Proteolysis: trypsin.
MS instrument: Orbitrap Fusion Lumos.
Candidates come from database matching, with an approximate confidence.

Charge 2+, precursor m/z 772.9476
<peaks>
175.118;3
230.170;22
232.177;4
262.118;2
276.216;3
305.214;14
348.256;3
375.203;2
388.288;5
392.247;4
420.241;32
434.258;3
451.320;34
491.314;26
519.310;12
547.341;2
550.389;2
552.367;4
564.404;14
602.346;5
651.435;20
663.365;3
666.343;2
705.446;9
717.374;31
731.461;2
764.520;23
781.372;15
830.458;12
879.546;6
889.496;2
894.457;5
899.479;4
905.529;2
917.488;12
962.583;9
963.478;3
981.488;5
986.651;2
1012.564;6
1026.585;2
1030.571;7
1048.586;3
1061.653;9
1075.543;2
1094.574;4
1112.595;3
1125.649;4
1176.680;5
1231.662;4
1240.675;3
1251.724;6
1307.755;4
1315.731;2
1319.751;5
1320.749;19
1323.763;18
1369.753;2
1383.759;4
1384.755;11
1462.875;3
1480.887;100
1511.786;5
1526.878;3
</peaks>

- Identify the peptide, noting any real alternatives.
  #1 [TMTpro]-DVM[Oxidation]DLSLK[TMTpro]	99%

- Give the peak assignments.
  305.214 is intact tag, 392.247 is a(1), 420.241 is b(1), 451.320 is y(1), 491.314 is a(2), 519.310 is b(2), 564.404 is y(2), 602.346 is b(3)-CH4SO, 651.435 is y(3), 666.343 is b(3), 717.374 is b(4)-CH4SO, 764.520 is y(4), 781.372 is b(4), 830.458 is b(5)-CH4SO, 879.546 is y(5), 894.457 is b(5), 917.488 is b(6)-CH4SO, 962.583 is y(6)-CH4SO, 963.478 is b(6)-H2O, 981.488 is b(6), 1026.585 is y(6), 1030.571 is b(7)-CH4SO, 1061.653 is y(7)-CH4SO, 1094.574 is b(7), 1125.649 is y(7)

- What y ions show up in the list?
  y1, y2, y3, y4, y5, y6 and y7.